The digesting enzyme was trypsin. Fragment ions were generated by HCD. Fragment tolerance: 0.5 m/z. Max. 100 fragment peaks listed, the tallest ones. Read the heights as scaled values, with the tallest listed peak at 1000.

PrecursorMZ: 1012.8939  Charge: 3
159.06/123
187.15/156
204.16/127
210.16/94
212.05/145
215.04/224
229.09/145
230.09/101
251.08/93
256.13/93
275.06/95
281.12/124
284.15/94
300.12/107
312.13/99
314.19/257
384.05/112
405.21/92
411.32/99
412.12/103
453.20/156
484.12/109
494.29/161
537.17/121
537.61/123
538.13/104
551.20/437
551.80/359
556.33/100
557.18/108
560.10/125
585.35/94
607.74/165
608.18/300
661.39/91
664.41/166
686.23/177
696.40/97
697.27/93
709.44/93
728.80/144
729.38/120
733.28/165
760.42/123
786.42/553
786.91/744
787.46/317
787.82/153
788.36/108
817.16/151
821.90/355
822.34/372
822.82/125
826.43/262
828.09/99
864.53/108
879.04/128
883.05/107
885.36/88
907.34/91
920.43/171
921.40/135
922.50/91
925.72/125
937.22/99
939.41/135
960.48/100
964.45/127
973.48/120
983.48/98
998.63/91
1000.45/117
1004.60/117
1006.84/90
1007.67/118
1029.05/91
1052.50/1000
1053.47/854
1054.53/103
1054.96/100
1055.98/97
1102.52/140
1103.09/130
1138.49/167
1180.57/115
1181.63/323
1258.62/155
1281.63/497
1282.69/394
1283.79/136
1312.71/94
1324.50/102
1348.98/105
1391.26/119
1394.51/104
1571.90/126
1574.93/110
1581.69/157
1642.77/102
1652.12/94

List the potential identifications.
DVVVGQRPLHLLEDAITKPELRPC[+57.0215]PAL
Confidence in the match: high

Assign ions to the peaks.
* 187.15 = a_2
* 215.04 = b_2
* 300.12 = y_3
* 314.19 = b_3
* 551.20 = b_10++
* 557.18 = y_5
* 608.18 = b_11++ or y_16+++
* 664.41 = b_12++
* 728.80 = b_13++
* 733.28 = y_13++
* 786.91 = b_14++
* 822.34 = b_15++
* 826.43 = y_7
* 964.45 = b_9
* 1052.50 = y_9
* 1180.57 = y_10
* 1281.63 = y_11
* 1282.69 = y_11 isotope
* 1312.71 = y_23++
* 1571.90 = b_14
* 1642.77 = b_15

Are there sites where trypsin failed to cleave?
No, none.

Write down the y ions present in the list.
y3, y5, y7, y9, y10, y11, y13 and y23.

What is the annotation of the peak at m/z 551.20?
That's b_10++ at m/z 551.20, in other words the first 10 residues (DVVVGQRPLH), charge 2+.